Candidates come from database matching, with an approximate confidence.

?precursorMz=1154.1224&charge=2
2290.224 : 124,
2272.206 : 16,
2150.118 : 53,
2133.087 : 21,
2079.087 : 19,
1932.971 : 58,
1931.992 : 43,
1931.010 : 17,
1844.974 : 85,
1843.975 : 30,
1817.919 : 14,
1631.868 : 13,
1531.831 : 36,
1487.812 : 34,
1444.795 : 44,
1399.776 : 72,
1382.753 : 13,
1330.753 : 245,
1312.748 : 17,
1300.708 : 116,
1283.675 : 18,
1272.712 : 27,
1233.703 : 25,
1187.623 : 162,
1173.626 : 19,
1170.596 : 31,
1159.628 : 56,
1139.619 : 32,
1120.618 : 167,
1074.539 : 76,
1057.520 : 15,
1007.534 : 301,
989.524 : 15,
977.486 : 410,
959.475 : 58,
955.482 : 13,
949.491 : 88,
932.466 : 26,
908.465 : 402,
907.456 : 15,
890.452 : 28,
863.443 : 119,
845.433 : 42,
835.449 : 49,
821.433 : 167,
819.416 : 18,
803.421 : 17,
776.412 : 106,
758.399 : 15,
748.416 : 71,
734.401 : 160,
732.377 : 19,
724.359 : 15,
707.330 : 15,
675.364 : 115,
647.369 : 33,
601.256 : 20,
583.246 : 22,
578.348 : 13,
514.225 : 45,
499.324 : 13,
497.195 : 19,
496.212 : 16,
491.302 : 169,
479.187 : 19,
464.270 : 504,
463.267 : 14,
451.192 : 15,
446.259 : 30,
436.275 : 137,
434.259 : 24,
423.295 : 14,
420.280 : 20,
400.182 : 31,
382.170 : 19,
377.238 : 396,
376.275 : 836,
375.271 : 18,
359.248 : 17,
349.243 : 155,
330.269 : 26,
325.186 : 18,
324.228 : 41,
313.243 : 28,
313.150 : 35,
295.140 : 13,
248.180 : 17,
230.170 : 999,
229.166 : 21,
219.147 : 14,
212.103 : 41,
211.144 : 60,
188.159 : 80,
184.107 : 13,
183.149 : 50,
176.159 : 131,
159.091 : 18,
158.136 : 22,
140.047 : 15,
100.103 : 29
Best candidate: (tmt)-FSPNTSNPIIVSSGWDK(tmt)
Estimated probability: 99%
Explained intensity: 85% | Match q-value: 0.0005 | Protein: Small ribosomal subunit protein RACK1 (NEMVEDRAFT_v1g167953, A7S9A5) | Protein positions: 156-172 | Organism: Nematostella vectensis | Stretches of unproven order: P3-N4, G14-W15
Assigned peaks:
m/z 159.09: immonium W
m/z 183.15: internal PI-CO
m/z 184.11: internal PN-CO
m/z 211.14: internal PI
m/z 212.10: internal PN
m/z 230.17: intact tag
m/z 295.14: internal PNT-H2O
m/z 313.15: internal PNT
m/z 324.23: internal PII
m/z 325.19: internal NPI
m/z 349.24: a1
m/z 359.25: y1-NH3
m/z 376.28: y1
m/z 377.24: b1
m/z 400.18: internal SPNT
m/z 423.30: internal PIIV
m/z 436.28: a2
m/z 446.26: b2-H2O
m/z 464.27: b2
m/z 491.30: y2
m/z 514.23: internal PNTSN
m/z 647.37: a4
m/z 675.36: b4
m/z 734.40: y4
m/z 748.42: a5
m/z 758.40: b5-H2O
m/z 776.41: b5
m/z 803.42: y5-H2O
m/z 821.43: y5
m/z 835.45: a6
m/z 845.43: b6-H2O
m/z 863.44: b6
m/z 890.45: y6-H2O
m/z 908.47: y6
m/z 949.49: a7
m/z 959.48: b7-H2O
m/z 977.49: b7
m/z 989.52: y7-H2O
m/z 1007.53: y7
m/z 1057.52: b8-NH3
m/z 1074.54: b8
m/z 1120.62: y8
m/z 1159.63: a9
m/z 1170.60: b9-NH3
m/z 1187.62: b9
m/z 1233.70: y9
m/z 1272.71: a10
m/z 1283.68: b10-NH3
m/z 1300.71: b10
m/z 1312.75: y10-H2O
m/z 1330.75: y10
m/z 1382.75: b11-NH3
m/z 1399.78: b11
m/z 1444.80: y11
m/z 1531.83: y12
m/z 1843.98: y15
m/z 1931.01: y16

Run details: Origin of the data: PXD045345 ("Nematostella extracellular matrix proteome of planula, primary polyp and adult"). Sample source (organism): Nematostella vectensis. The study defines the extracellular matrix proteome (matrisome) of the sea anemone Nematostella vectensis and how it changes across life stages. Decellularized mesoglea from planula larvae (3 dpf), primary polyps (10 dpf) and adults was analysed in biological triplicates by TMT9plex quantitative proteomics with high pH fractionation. Conditions of this sample: material: decellularized mesoglea (extracellular matrix). Digestion was done with trypsin. Data were collected on Q Exactive.